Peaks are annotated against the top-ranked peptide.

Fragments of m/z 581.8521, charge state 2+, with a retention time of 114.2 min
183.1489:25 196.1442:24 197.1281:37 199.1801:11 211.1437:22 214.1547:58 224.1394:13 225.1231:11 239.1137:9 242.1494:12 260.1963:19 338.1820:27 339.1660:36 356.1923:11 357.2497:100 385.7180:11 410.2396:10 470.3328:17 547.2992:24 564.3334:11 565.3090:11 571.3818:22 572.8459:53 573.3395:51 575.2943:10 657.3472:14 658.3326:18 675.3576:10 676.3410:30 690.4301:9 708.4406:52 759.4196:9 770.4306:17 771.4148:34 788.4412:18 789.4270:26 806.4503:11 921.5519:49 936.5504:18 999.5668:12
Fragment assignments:
183.1489	internal LP-CO
211.1437	internal LP
214.1547	a2
224.1394	b2-H2O
225.1231	b2-NH3
239.1137	internal HT
242.1494	b2
260.1963	y2
338.1820	b3-H2O
339.1660	b3-NH3
356.1923	b3
357.2497	y3
470.3328	y4
571.3818	y5
572.8459	precursor-H2O²⁺
573.3395	precursor-NH3²⁺
575.2943	b5-NH3
675.3576	b6-H2O
676.3410	b6-NH3
690.4301	y6-H2O
708.4406	y6
788.4412	b7-H2O
789.4270	b7-NH3
806.4503	b7
921.5519	y8
999.5668	b9-NH3
Proposed sequence: QINVHTLPLK, probability 99%
Theoretical neutral mass: 1161.6870 Da | Precursor mass error: +2.3 ppm | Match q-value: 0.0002 | Protein match: Large ribosomal subunit protein bL25 (rplY, Q8KCQ1) | Species: Chlorobaculum tepidum | Neutral mass: 1161.690 Da

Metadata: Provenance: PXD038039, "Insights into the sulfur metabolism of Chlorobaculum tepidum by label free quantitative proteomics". The sample was obtained from Chlorobaculum tepidum TLS. Experimental condition: material: whole cell lysate; time: 20 hours post incubation. Proteins were proteolysed with trypsin. Acquired with HCD fragmentation.